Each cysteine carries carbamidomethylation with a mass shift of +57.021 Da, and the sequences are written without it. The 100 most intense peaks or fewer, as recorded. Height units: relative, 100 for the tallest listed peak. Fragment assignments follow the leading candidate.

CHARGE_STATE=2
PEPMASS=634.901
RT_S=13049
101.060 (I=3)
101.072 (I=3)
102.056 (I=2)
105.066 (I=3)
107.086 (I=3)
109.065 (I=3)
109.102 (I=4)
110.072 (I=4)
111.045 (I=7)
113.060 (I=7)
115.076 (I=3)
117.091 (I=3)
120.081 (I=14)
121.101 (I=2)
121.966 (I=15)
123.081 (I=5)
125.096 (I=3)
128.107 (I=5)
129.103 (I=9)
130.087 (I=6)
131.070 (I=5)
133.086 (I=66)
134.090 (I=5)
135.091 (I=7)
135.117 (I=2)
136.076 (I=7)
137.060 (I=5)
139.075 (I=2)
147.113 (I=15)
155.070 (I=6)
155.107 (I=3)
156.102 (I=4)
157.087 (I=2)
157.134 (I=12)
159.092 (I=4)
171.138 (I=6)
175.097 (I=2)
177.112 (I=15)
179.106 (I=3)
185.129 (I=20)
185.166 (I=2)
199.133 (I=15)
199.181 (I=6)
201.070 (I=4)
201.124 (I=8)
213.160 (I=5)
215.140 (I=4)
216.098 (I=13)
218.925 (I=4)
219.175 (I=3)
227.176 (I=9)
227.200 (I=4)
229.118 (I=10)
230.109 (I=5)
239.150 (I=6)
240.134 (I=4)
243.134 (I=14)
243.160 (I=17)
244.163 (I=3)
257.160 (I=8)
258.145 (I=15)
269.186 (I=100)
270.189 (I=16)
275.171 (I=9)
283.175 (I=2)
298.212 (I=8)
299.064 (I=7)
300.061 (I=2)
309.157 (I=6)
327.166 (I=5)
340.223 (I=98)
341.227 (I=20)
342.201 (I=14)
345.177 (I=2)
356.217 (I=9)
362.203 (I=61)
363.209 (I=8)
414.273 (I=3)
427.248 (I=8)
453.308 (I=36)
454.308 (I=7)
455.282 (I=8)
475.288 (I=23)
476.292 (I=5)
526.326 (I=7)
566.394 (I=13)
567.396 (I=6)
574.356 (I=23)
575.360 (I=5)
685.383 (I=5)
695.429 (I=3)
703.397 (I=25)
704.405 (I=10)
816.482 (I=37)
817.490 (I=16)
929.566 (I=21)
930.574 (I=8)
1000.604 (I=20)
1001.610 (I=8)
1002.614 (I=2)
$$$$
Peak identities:
ion	m/z
immonium Q	101.07
immonium E	102.06
a1	128.11
y1-H2O	129.10
y1-NH3	130.09
y1	147.11
b1	156.10
int. IA-CO	157.13
int. IA	185.13
int. VL-CO	185.17
int. LL-CO	199.18
int. LS	201.12
int. VL	213.16
int. LE-CO	215.14
int. SQ	216.10
int. LL	227.18
int. EV	229.12
int. LE	243.13
y2-H2O	257.16
y2-NH3	258.15
b2	269.19
b2 M+1	270.19
y2	275.17
int. IAL	298.21
b3	340.22
b3 M+1	341.23
int. LEV	342.20
y3-NH3	345.18
int. LLE	356.22
y3	362.20
y3 M+1	363.21
b4	453.31
b4 M+1	454.31
y4	475.29
y4 M+1	476.29
b5	566.39
b5 M+1	567.40
y5	574.36
y5 M+1	575.36
y6-H2O	685.38
b6	695.43
y6	703.40
y6 M+1	704.41
y7	816.48
y7 M+1	817.49
y8	929.57
y8 M+1	930.57
y9	1000.60
y9 M+1	1001.61
y9 M+2	1002.61
Possible peptides:
1) [+42.0106]-LIALLEVLSQK: 99%
Formula: C59H105N13O17
Bonds covered: 10 of 10
Measured neutral mass: 1267.787 Da

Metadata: Species: Homo sapiens. Enzyme: trypsin. The peptide ions were fragmented by HCD.